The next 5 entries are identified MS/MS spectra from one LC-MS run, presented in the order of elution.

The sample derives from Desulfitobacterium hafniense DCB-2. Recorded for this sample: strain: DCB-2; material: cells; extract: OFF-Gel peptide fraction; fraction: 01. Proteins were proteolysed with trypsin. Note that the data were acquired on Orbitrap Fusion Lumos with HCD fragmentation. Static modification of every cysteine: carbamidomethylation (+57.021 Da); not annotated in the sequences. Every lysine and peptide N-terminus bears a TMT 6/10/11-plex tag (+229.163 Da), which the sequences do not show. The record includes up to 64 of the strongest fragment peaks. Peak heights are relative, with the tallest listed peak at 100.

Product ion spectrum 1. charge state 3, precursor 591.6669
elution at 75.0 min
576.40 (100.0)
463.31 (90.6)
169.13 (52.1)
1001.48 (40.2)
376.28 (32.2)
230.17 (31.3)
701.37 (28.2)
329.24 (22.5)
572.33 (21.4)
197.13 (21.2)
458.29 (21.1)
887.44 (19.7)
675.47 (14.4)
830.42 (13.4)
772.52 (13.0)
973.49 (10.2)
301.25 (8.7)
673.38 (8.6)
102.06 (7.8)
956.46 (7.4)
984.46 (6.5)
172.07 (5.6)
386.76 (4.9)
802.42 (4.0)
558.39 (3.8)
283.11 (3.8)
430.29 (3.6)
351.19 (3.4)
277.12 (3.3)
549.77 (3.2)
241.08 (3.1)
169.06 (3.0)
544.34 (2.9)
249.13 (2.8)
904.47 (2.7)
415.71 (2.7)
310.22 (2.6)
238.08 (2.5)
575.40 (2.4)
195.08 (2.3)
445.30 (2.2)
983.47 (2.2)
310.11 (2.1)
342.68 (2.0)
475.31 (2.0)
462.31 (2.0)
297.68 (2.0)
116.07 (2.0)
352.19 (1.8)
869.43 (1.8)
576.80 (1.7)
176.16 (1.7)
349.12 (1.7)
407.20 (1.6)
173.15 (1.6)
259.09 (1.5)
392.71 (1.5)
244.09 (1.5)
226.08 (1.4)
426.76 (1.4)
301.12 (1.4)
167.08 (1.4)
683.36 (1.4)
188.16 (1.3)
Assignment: VENEEGNPVLSK, probability 99%
Theoretical neutral mass: 1771.9722 Da; Mass error: +3.8 ppm; Share of listed intensity explained: 91%; Taxon: Desulfitobacterium hafniense
Matched peaks:
576.40 (100.0) y3
463.31 (90.6) y2
169.13 (52.1) PV-CO internal
1001.48 (40.2) b7
376.28 (32.2) y1
230.17 (31.3) intact tag
701.37 (28.2) b4
329.24 (22.5) b1
572.33 (21.4) b3
197.13 (21.2) PV internal
458.29 (21.1) b2
887.44 (19.7) b6
675.47 (14.4) y4
830.42 (13.4) b5
772.52 (13.0) y5
973.49 (10.2) a7
301.25 (8.7) a1
673.38 (8.6) a4
102.06 (7.8) immonium E
956.46 (7.4) unassigned
984.46 (6.5) b7-NH3
172.07 (5.6) GN internal
386.76 (4.9) y5^2
802.42 (4.0) a5
558.39 (3.8) y3-H2O
283.11 (3.8) EGN-H2O internal
430.29 (3.6) a2
351.19 (3.4) unassigned
277.12 (3.3) unassigned
549.77 (3.2) unassigned
241.08 (3.1) EE-H2O internal
169.06 (3.0) unassigned
544.34 (2.9) a3
249.13 (2.8) unassigned
904.47 (2.7) unassigned
415.71 (2.7) unassigned
310.22 (2.6) PVL internal
238.08 (2.5) unassigned
575.40 (2.4) unassigned
195.08 (2.3) unassigned
445.30 (2.2) y2-H2O
983.47 (2.2) b7-H2O
310.11 (2.1) unassigned
342.68 (2.0) unassigned
475.31 (2.0) unassigned
462.31 (2.0) unassigned
297.68 (2.0) unassigned
116.07 (2.0) unassigned
352.19 (1.8) unassigned
869.43 (1.8) b6-H2O
576.80 (1.7) unassigned
176.16 (1.7) unassigned
349.12 (1.7) unassigned
407.20 (1.6) unassigned
173.15 (1.6) unassigned
259.09 (1.5) EE internal
392.71 (1.5) unassigned
244.09 (1.5) EN internal
226.08 (1.4) EN-H2O internal
426.76 (1.4) unassigned
301.12 (1.4) EGN internal
167.08 (1.4) unassigned
683.36 (1.4) b4-H2O
188.16 (1.3) unassigned

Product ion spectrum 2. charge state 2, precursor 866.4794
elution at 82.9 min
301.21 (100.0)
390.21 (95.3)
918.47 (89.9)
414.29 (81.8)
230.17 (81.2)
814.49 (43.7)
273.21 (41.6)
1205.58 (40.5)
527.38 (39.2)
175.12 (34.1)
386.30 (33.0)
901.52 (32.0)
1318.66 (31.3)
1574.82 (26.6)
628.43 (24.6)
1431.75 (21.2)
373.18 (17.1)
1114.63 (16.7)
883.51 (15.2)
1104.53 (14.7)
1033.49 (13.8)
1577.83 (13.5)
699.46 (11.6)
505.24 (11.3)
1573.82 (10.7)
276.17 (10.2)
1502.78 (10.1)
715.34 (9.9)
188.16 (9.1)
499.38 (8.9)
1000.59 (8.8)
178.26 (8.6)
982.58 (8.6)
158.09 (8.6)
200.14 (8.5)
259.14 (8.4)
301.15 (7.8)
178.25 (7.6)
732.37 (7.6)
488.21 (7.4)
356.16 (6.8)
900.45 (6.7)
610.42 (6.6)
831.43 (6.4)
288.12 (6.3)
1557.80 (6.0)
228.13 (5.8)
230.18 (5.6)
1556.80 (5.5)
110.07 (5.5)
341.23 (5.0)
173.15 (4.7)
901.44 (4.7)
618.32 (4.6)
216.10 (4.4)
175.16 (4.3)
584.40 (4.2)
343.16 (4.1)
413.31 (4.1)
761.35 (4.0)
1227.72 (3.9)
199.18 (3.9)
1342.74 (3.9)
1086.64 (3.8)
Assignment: AIITADSVNIDNTR, probability 99%
Theoretical neutral mass: 1730.9366 Da; Mass error: +4.4 ppm; Share of listed intensity explained: 88%; Taxon: Desulfitobacterium hafniense
Matched peaks:
301.21 (100.0) b1
390.21 (95.3) y3
918.47 (89.9) y8
414.29 (81.8) b2
230.17 (81.2) intact tag
814.49 (43.7) b6
273.21 (41.6) a1
1205.58 (40.5) y11
527.38 (39.2) b3
175.12 (34.1) y1
386.30 (33.0) a2
901.52 (32.0) b7
1318.66 (31.3) y12
1574.82 (26.6) unassigned
628.43 (24.6) b4
1431.75 (21.2) y13
373.18 (17.1) y3-NH3
1114.63 (16.7) b9
883.51 (15.2) b7-H2O
1104.53 (14.7) y10
1033.49 (13.8) y9
1577.83 (13.5) unassigned
699.46 (11.6) b5
505.24 (11.3) y4
1573.82 (10.7) unassigned
276.17 (10.2) y2
1502.78 (10.1) unassigned
715.34 (9.9) y6-NH3
188.16 (9.1) unassigned
499.38 (8.9) a3
1000.59 (8.8) b8
178.26 (8.6) unassigned
982.58 (8.6) b8-H2O
158.09 (8.6) y1-NH3
200.14 (8.5) NI-CO internal
259.14 (8.4) y2-NH3
301.15 (7.8) SVN internal
178.25 (7.6) unassigned
732.37 (7.6) y6
488.21 (7.4) y4-NH3
356.16 (6.8) unassigned
900.45 (6.7) y8-H2O
610.42 (6.6) b4-H2O
831.43 (6.4) y7
288.12 (6.3) TAD internal
1557.80 (6.0) unassigned
228.13 (5.8) NI internal
230.18 (5.6) unassigned
1556.80 (5.5) unassigned
110.07 (5.5) unassigned
341.23 (5.0) unassigned
173.15 (4.7) unassigned
901.44 (4.7) y8-NH3
618.32 (4.6) y5
216.10 (4.4) NT internal
175.16 (4.3) unassigned
584.40 (4.2) unassigned
343.16 (4.1) NID internal
413.31 (4.1) unassigned
761.35 (4.0) unassigned
1227.72 (3.9) b10
199.18 (3.9) unassigned
1342.74 (3.9) b11
1086.64 (3.8) a9

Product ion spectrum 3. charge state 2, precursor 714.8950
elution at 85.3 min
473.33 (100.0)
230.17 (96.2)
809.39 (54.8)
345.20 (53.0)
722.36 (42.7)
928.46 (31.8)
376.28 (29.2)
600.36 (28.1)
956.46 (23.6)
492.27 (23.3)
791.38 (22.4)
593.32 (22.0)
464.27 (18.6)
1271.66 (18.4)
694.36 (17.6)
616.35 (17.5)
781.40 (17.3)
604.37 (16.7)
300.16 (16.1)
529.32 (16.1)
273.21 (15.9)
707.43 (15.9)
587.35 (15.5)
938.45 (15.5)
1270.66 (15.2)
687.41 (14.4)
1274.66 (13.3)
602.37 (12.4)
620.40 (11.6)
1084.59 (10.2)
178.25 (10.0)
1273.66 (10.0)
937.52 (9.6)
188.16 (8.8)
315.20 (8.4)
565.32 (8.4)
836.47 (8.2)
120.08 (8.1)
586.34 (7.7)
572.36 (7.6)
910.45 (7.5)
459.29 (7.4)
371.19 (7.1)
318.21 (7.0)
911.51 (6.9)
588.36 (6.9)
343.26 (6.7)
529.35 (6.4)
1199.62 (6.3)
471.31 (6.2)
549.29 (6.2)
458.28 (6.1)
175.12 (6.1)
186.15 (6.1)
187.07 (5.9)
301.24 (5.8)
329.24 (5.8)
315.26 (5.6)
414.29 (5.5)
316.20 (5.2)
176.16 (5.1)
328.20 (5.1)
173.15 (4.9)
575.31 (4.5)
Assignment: DFTESFPK, probability 99%
Theoretical neutral mass: 1427.7702 Da; Mass error: +3.7 ppm; Share of listed intensity explained: 62%; Taxon: Desulfitobacterium hafniense
Matched peaks:
473.33 (100.0) y2
230.17 (96.2) intact tag
809.39 (54.8) b5
345.20 (53.0) b1
722.36 (42.7) b4
928.46 (31.8) a6
376.28 (29.2) y1
600.36 (28.1) unassigned
956.46 (23.6) b6
492.27 (23.3) b2
791.38 (22.4) b5-H2O
593.32 (22.0) b3
464.27 (18.6) a2
1271.66 (18.4) unassigned
694.36 (17.6) a4
616.35 (17.5) unassigned
781.40 (17.3) a5
604.37 (16.7) unassigned
300.16 (16.1) unassigned
529.32 (16.1) unassigned
273.21 (15.9) unassigned
707.43 (15.9) y4
587.35 (15.5) unassigned
938.45 (15.5) b6-H2O
1270.66 (15.2) unassigned
687.41 (14.4) unassigned
1274.66 (13.3) unassigned
602.37 (12.4) unassigned
620.40 (11.6) y3
1084.59 (10.2) y7
178.25 (10.0) unassigned
1273.66 (10.0) unassigned
937.52 (9.6) y6
188.16 (8.8) unassigned
315.20 (8.4) unassigned
565.32 (8.4) a3
836.47 (8.2) y5
120.08 (8.1) immonium F
586.34 (7.7) unassigned
572.36 (7.6) unassigned
910.45 (7.5) unassigned
459.29 (7.4) unassigned
371.19 (7.1) unassigned
318.21 (7.0) unassigned
911.51 (6.9) unassigned
588.36 (6.9) unassigned
343.26 (6.7) unassigned
529.35 (6.4) unassigned
1199.62 (6.3) unassigned
471.31 (6.2) unassigned
549.29 (6.2) unassigned
458.28 (6.1) unassigned
175.12 (6.1) unassigned
186.15 (6.1) unassigned
187.07 (5.9) unassigned
301.24 (5.8) unassigned
329.24 (5.8) unassigned
315.26 (5.6) unassigned
414.29 (5.5) unassigned
316.20 (5.2) unassigned
176.16 (5.1) unassigned
328.20 (5.1) unassigned
173.15 (4.9) unassigned
575.31 (4.5) b3-H2O

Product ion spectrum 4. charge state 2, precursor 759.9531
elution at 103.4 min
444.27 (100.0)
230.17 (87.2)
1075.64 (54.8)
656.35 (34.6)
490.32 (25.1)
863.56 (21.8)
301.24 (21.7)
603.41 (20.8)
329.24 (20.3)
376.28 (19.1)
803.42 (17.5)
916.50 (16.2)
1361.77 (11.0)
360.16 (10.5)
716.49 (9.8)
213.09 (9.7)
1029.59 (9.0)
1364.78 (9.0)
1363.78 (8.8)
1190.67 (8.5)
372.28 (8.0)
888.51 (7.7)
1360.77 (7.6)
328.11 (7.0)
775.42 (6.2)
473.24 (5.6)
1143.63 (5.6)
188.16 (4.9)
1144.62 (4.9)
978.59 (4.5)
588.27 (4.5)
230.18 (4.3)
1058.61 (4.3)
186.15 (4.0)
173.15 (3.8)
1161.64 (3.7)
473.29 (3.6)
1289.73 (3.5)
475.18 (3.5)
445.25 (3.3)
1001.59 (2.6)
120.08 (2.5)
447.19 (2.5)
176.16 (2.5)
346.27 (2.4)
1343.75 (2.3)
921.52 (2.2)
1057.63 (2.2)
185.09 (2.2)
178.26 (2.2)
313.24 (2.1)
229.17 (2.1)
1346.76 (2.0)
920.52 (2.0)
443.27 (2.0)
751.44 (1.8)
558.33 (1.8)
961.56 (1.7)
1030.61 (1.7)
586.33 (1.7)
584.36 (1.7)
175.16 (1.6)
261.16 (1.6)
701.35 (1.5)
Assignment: VDPDFLLNK, probability 99%
Theoretical neutral mass: 1517.8859 Da; Mass error: +3.8 ppm; Share of listed intensity explained: 83%; Taxon: Desulfitobacterium hafniense
Matched peaks:
444.27 (100.0) b2
230.17 (87.2) intact tag
1075.64 (54.8) y7
656.35 (34.6) b4
490.32 (25.1) y2
863.56 (21.8) y5
301.24 (21.7) a1
603.41 (20.8) y3
329.24 (20.3) b1
376.28 (19.1) y1
803.42 (17.5) b5
916.50 (16.2) b6
1361.77 (11.0) unassigned
360.16 (10.5) PDF internal
716.49 (9.8) y4
213.09 (9.7) DP internal
1029.59 (9.0) b7
1364.78 (9.0) unassigned
1363.78 (8.8) unassigned
1190.67 (8.5) y8
372.28 (8.0) unassigned
888.51 (7.7) a6
1360.77 (7.6) unassigned
328.11 (7.0) DPD internal
775.42 (6.2) a5
473.24 (5.6) PDFL internal
1143.63 (5.6) b8
188.16 (4.9) unassigned
1144.62 (4.9) unassigned
978.59 (4.5) y6
588.27 (4.5) unassigned
230.18 (4.3) unassigned
1058.61 (4.3) y7-NH3
186.15 (4.0) unassigned
173.15 (3.8) unassigned
1161.64 (3.7) unassigned
473.29 (3.6) y2-NH3
1289.73 (3.5) unassigned
475.18 (3.5) DPDF internal
445.25 (3.3) unassigned
1001.59 (2.6) a7
120.08 (2.5) immonium F
447.19 (2.5) unassigned
176.16 (2.5) unassigned
346.27 (2.4) unassigned
1343.75 (2.3) unassigned
921.52 (2.2) unassigned
1057.63 (2.2) y7-H2O
185.09 (2.2) DP-CO internal
178.26 (2.2) unassigned
313.24 (2.1) unassigned
229.17 (2.1) unassigned
1346.76 (2.0) unassigned
920.52 (2.0) unassigned
443.27 (2.0) unassigned
751.44 (1.8) parent-NH3^2
558.33 (1.8) unassigned
961.56 (1.7) y6-NH3
1030.61 (1.7) unassigned
586.33 (1.7) PDFLL internal
584.36 (1.7) unassigned
175.16 (1.6) unassigned
261.16 (1.6) FL internal
701.35 (1.5) unassigned

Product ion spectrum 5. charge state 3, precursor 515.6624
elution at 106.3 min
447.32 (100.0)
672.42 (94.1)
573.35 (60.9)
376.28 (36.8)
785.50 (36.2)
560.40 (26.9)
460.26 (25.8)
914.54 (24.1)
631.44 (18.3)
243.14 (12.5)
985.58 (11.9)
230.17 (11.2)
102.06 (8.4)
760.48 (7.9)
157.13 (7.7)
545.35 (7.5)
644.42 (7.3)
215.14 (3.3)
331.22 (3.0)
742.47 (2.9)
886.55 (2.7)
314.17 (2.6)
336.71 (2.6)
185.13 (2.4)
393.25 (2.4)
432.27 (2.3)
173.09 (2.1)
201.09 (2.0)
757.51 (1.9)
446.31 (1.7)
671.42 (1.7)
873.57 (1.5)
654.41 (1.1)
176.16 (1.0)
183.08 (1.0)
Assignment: TELVLEAIAK, probability 99%
Theoretical neutral mass: 1543.9591 Da; Mass error: +4.1 ppm; Share of listed intensity explained: 98%; Taxon: Desulfitobacterium hafniense
Matched peaks:
447.32 (100.0) y2
672.42 (94.1) b4
573.35 (60.9) b3
376.28 (36.8) y1
785.50 (36.2) b5
560.40 (26.9) y3
460.26 (25.8) b2
914.54 (24.1) b6
631.44 (18.3) y4
243.14 (12.5) EL internal
985.58 (11.9) b7
230.17 (11.2) intact tag
102.06 (8.4) immonium E
760.48 (7.9) y5
157.13 (7.7) AI-CO internal
545.35 (7.5) a3
644.42 (7.3) a4
215.14 (3.3) EL-CO internal
331.22 (3.0) b1
742.47 (2.9) y5-H2O
886.55 (2.7) a6
314.17 (2.6) LEA internal
336.71 (2.6) unassigned
185.13 (2.4) AI internal
393.25 (2.4) unassigned
432.27 (2.3) a2
173.09 (2.1) EA-CO internal
201.09 (2.0) EA internal
757.51 (1.9) a5
446.31 (1.7) unassigned
671.42 (1.7) unassigned
873.57 (1.5) y6
654.41 (1.1) b4-H2O
176.16 (1.0) unassigned
183.08 (1.0) EA-H2O internal